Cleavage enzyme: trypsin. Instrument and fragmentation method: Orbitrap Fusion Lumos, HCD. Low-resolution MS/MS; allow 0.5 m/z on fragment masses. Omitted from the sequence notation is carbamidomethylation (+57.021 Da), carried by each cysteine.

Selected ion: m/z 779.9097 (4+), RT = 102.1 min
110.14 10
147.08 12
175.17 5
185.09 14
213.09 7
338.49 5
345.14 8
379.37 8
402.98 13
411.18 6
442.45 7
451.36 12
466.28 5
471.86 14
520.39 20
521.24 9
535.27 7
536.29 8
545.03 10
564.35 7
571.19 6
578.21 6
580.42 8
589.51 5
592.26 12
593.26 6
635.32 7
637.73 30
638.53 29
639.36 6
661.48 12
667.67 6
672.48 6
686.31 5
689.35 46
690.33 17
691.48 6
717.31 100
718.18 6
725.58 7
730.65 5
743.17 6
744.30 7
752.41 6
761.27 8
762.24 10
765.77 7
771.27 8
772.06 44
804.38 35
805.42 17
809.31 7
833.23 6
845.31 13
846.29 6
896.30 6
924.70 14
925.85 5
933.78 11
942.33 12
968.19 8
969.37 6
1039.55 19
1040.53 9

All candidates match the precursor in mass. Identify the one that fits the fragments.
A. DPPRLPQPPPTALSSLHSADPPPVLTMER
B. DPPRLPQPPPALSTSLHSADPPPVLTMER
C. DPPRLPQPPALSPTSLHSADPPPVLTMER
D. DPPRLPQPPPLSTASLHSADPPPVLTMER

(C)

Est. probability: 99%
Peak identities:
- 110.14: H immonium
- 175.17: y1+
- 185.09: a2+
- 213.09: b2+
- 402.98: b7++
- 451.36: b8++
- 466.28: b4+
- 471.86: y8++
- 520.39: y9++
- 535.27: b10++
- 536.29: y4+
- 592.26: b11++
- 635.32: b12++
- 772.06: y22+++
- 804.38: b7+
- 805.42: b7+ iso1
- 845.31: y7+
- 846.29: y7+ iso1
- 924.70: y17++
- 942.33: y8+
- 968.19: y18++
- 1039.55: y9+ or b20++